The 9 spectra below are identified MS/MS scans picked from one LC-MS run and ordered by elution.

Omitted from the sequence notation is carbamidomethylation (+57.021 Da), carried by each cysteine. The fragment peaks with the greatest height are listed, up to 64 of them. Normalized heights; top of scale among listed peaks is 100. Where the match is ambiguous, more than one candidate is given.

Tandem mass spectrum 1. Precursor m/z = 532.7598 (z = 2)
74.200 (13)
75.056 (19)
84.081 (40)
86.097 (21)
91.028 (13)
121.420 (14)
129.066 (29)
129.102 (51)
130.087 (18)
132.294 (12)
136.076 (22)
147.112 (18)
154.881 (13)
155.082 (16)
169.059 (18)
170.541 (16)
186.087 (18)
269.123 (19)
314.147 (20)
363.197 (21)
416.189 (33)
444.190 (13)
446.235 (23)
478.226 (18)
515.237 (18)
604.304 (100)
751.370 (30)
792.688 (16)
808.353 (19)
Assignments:
- b2, 129.07
- b4, 314.15
- b5-NH3, 444.19
- y4, 446.24
- y6, 604.30
- y7, 751.37
Proposed sequence: AGANFASSPSR
Probability correct: 90%
Other possibilities: n/a
Monoisotopic mass: 1063.5047 Da
Protein match: Sporulation-specific protease (BATR1942_18825, A0ABM5M3F6)

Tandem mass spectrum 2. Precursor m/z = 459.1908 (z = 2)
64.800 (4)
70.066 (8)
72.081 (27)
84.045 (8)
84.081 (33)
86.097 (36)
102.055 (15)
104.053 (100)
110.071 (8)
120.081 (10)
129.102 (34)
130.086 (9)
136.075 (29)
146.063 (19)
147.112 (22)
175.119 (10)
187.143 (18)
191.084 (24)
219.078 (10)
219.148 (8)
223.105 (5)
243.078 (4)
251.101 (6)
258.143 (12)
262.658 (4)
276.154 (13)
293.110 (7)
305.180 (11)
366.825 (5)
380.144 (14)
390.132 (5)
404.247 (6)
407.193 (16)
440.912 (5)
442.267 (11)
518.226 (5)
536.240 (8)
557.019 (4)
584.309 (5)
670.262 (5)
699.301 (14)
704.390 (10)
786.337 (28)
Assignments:
- E-H2O immonium, 84.05
- K-NH3 immonium, 84.08
- E immonium, 102.06
- M immonium, 104.05
- y1-H2O, 129.10
- y1-NH3, 130.09
- Y immonium, 136.08
- y1, 147.11
- a2, 191.08
- b2, 219.08
- internal-SY-CO, 223.11
- internal-SY, 251.10
- y2-H2O, 258.14
- y2, 276.15
- internal-YE, 293.11
- internal-SYE, 380.14
- internal-EME, 390.13
- y3, 407.19
- y4-H2O, 518.23
- y4, 536.24
- y5, 699.30
- y6, 786.34
Proposed sequence: MSYEMEK
Probability correct: 99%
Other possibilities: n/a
Monoisotopic mass: 916.3670 Da
Protein match: DEAD-box ATP-dependent RNA helicase CshB (cshB, A0ABN3ZFP7)

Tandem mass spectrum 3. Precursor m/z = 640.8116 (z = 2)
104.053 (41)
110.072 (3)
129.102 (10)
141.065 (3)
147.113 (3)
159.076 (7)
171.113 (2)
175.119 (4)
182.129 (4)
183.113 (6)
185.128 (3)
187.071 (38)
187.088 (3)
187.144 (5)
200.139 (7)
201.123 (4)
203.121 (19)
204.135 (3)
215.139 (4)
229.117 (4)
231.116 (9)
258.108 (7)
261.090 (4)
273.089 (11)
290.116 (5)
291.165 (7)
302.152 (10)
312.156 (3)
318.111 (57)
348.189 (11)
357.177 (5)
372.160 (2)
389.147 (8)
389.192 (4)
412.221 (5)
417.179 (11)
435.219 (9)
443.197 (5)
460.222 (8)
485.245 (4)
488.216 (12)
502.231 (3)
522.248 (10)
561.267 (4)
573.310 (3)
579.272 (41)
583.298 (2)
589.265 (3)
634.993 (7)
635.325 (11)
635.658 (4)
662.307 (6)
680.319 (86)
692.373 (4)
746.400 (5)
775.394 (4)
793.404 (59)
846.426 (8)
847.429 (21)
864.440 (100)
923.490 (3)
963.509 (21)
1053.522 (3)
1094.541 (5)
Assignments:
- M immonium, 104.05
- y1-H2O, 129.10
- y1, 147.11
- a2, 159.08
- internal-VA, 171.11
- internal-AI, 185.13
- b2, 187.07
- internal-IT-CO, 187.14
- internal-MV-CO, 203.12
- y2, 204.14
- internal-IT, 215.14
- internal-MV, 231.12
- internal-EM, 261.09
- a3, 290.12
- y3, 291.17
- internal-MVA, 302.15
- b3, 318.11
- y4, 348.19
- b4, 417.18
- y5, 435.22
- a5, 460.22
- b5, 488.22
- y6, 522.25
- y7-H2O, 561.27
- y7, 579.27
- y8-H2O, 662.31
- y8, 680.32
- y9-H2O, 775.39
- y9, 793.40
- y10-H2O, 846.43
- y10, 864.44
- y11, 963.51
- y12, 1094.54
Proposed sequence: GEMVAITGSSGSGK
Probability correct: 99%
Other possibilities: n/a
Monoisotopic mass: 1279.6078 Da
Protein match: ABC transporter domain-containing protein (BATR1942_20275, A0ABM5M4A2)

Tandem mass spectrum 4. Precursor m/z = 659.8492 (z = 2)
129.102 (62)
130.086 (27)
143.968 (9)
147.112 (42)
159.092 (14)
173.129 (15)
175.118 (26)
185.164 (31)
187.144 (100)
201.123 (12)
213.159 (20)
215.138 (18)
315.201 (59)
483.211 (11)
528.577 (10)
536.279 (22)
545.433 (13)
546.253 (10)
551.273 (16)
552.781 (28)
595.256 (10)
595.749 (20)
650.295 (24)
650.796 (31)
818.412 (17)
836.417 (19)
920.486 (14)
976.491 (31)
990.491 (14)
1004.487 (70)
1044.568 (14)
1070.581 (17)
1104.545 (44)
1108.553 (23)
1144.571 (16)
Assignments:
- y1-H2O, 129.10
- y1-NH3, 130.09
- y1, 147.11
- W immonium, 159.09
- a2, 187.14
- y2-NH3, 201.12
- b2, 215.14
- y3, 315.20
- b9++, 551.27
- y9++, 552.78
- b7, 818.41
- a8, 976.49
- b8, 1004.49
- y9, 1104.55
Proposed sequence: TINGERFWPAK
Probability correct: 99%
Other possibilities: n/a
Monoisotopic mass: 1317.6830 Da
Protein match: Cell wall hydrolase (BATR1942_19960, A0ABM5M444)

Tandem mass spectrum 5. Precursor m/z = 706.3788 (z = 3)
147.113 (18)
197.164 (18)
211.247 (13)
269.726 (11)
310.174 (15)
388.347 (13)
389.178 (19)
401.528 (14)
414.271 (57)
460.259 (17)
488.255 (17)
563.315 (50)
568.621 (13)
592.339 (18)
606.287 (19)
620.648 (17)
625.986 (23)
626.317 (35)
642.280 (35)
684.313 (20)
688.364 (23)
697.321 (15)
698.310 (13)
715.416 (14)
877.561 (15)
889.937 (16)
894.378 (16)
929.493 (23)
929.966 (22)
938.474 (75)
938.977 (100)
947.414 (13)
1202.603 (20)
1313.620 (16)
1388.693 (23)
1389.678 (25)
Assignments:
- y1, 147.11
- y2, 310.17
- internal-PGSF, 389.18
- y5, 563.32
- y16++, 889.94
- y17-NH3++, 929.97
- y17++, 938.47
- y17++ isotope, 938.98
- y11, 1202.60
- y12, 1388.69
Proposed sequence: KIPGSFVWSADHTKPGVYK
Probability correct: 90%
Other possibilities: n/a
Monoisotopic mass: 2116.1106 Da
Protein match: UPF0637 protein BATR1942_05100 (BATR1942_05100, A0ABN3Z907)

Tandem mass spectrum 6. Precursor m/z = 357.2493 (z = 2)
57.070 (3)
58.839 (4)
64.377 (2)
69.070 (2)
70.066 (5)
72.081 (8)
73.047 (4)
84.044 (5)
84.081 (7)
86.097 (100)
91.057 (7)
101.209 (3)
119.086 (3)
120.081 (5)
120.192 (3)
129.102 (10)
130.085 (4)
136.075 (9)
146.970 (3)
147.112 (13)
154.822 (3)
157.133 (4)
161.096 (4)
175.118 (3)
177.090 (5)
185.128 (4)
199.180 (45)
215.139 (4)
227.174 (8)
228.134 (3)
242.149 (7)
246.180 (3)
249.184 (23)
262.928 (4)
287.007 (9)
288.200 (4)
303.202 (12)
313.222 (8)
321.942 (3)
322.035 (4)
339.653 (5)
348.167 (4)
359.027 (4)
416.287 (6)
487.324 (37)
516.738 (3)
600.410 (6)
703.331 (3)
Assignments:
- V immonium, 72.08
- K-NH3 immonium, 84.08
- L/I immonium, 86.10
- y1-H2O, 129.10
- y1-NH3, 130.09
- y1, 147.11
- internal-IA-CO, 157.13
- internal-IA, 185.13
- a2, 199.18
- b2, 227.17
- internal-ALG, 242.15
- y2, 246.18
- y3, 303.20
- y4, 416.29
- y5, 487.32
- y6, 600.41
Proposed sequence: LIALGVK
Probability correct: 99%
Other possibilities: n/a
Monoisotopic mass: 712.4847 Da
Protein match: Redox-sensing transcriptional repressor Rex (rex, A0ABM5LTB1)

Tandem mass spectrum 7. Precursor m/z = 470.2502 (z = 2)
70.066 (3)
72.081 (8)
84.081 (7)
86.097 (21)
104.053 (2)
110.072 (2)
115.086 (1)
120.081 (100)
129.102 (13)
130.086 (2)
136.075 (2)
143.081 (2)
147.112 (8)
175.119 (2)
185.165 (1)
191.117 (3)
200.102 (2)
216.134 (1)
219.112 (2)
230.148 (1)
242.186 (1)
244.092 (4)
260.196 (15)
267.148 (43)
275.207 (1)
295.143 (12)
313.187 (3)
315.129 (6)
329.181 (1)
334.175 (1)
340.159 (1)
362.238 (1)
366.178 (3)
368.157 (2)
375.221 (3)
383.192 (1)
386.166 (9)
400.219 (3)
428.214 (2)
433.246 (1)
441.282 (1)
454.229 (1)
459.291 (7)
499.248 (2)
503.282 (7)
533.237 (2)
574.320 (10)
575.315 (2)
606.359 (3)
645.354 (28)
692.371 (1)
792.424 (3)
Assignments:
- K-NH3 immonium, 84.08
- L/I immonium, 86.10
- internal-AA-CO, 115.09
- F immonium, 120.08
- y1-H2O, 129.10
- y1-NH3, 130.09
- internal-AA, 143.08
- y1, 147.11
- internal-FA-CO, 191.12
- internal-AAG, 200.10
- internal-FA, 219.11
- y2-H2O, 242.19
- internal-GAD, 244.09
- y2, 260.20
- a2, 267.15
- b2, 295.14
- internal-AGAD, 315.13
- b3, 366.18
- y3, 375.22
- y5, 503.28
- y6, 574.32
- y7, 645.35
- y8, 792.42
Proposed sequence: FFAAGADIK
Probability correct: 99%
Other possibilities: n/a
Monoisotopic mass: 938.4862 Da
Protein match: Enoyl-CoA hydratase (BATR1942_02825, A0ABN3ZBH4)

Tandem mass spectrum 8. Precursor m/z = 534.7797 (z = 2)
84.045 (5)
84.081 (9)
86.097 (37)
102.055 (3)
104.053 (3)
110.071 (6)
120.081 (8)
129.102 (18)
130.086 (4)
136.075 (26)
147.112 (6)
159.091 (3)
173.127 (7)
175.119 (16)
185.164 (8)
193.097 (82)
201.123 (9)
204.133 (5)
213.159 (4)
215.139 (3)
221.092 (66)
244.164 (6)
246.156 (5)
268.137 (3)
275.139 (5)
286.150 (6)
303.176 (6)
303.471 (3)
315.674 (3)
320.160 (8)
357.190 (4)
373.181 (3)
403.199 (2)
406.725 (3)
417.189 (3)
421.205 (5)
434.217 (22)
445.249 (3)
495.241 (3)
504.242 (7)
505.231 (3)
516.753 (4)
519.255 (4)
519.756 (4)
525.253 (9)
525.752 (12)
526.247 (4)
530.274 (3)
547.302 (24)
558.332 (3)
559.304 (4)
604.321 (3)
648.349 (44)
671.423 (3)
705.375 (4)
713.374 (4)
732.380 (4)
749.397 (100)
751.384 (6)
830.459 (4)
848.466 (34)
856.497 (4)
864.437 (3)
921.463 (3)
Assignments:
- Q-NH3 immonium, 84.05
- L/I immonium, 86.10
- M immonium, 104.05
- Y immonium, 136.08
- internal-VT-CO, 173.13
- y1, 175.12
- a2, 193.10
- internal-VT, 201.12
- internal-TL, 215.14
- b2, 221.09
- y2-NH3, 286.15
- y2, 303.18
- y5-H2O++, 315.67
- b3, 320.16
- b4-H2O, 403.20
- y3-NH3, 417.19
- b4, 421.21
- y3, 434.22
- b5-H2O, 504.24
- y4-NH3, 530.27
- y4, 547.30
- y5, 648.35
- y6, 749.40
- y7-H2O, 830.46
- y7, 848.47
Proposed sequence: GYVTTLMQR
Probability correct: 99%
Other possibilities: n/a
Monoisotopic mass: 1067.5434 Da
Protein match: DNA polymerase I (polA, A0ABN3ZCW4)

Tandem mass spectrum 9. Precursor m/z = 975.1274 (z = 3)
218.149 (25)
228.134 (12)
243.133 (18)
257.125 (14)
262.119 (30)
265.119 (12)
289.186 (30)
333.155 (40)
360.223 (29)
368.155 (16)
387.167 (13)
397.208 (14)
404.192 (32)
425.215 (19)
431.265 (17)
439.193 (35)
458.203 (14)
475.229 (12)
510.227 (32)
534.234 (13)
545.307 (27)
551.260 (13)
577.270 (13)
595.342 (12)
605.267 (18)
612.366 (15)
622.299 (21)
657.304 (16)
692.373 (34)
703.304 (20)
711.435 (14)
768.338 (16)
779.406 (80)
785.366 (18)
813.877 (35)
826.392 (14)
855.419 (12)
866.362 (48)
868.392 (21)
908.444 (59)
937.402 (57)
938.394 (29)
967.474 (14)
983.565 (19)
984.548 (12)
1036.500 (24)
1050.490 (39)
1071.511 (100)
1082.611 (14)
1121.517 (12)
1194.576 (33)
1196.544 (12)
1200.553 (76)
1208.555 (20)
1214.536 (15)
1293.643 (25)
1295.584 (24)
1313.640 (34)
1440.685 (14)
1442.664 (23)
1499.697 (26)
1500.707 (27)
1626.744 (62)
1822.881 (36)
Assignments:
- y2, 218.15
- internal-EL, 243.13
- internal-NAA, 257.13
- b2, 262.12
- internal-YT, 265.12
- y3, 289.19
- b3, 333.16
- y4, 360.22
- b4-NH3, 387.17
- internal-PLGE, 397.21
- b4, 404.19
- y5, 431.27
- b5-NH3, 534.23
- y6, 545.31
- b5, 551.26
- b6-NH3, 605.27
- b6, 622.30
- y7, 692.37
- b7-NH3, 768.34
- y8, 779.41
- b7, 785.37
- y16++, 855.42
- b8-H2O, 868.39
- y9, 908.44
- b9-H2O, 967.47
- y10, 1071.51
- b12-H2O, 1196.54
- y11, 1200.55
- b12, 1214.54
- y12, 1313.64
- y13, 1442.66
- y14, 1499.70
- y14 isotope, 1500.71
Proposed sequence: FNAAFAYTVDGGPLGELEYESFNAAAAK
Probability correct: 99%
Other possibilities: n/a
Monoisotopic mass: 2922.3712 Da
Protein match: Peptidase T (pepT, A0ABM5M2F4)

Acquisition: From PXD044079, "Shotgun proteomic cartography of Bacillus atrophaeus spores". Source organism: Bacillus atrophaeus ATCC 9372. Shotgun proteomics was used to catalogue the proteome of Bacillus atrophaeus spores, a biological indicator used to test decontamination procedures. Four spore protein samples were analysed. Experimental condition: strain: ATCC 9372; material: spores; extract: SDS-PAGE single band, trypsin digest. Protease for the digest: trypsin. MS used: Q Exactive HF.